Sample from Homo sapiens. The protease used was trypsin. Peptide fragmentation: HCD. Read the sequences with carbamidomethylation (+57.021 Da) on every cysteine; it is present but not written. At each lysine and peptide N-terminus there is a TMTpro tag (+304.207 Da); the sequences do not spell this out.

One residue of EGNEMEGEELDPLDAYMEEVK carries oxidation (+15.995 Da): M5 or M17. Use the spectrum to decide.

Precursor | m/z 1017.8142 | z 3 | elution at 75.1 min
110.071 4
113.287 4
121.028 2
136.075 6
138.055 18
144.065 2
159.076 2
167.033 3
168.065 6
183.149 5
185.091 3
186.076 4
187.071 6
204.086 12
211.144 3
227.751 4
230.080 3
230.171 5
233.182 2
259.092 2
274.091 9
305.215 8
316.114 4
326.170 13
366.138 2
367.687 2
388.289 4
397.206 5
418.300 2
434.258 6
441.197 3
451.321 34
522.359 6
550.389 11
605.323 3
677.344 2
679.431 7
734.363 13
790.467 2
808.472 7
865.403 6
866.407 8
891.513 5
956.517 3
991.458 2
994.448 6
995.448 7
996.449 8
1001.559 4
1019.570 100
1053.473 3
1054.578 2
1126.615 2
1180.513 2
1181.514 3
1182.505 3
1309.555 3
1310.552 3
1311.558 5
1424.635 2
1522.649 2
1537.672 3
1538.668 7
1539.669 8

Supporting ion data: b5 at 865.403, b6 at 994.448 and b11 at 1537.672. Fit: M17, not M5. site: M17 | peptide: EGNEMEGEELDPLDAYM[Oxidation]EEVK.

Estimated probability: 0.99
Assignments: y1 (451.32) | y2 (550.39) | y3 (679.43) | y4 (808.47) | b1 (434.26) | b3 (605.32) | b4 (734.36) | b5 (865.40) | b6 (994.45) | b8 (1180.51) | b9 (1309.56) | b11 (1537.67) | y4-H2O (790.47) | y5-CH4SO (891.51) | y6-CH4SO (1054.58) | int EGE (316.11) | int LDP (326.17) | int PLDA (397.21) | int DPLD (441.20) | Imm-Y (136.08) | cleaved tag (305.22) | b6 iso1 (995.45) | b6 iso2 (996.45) | b8 iso1 (1181.51) | b9 iso1 (1310.55) | b9 iso2 (1311.56)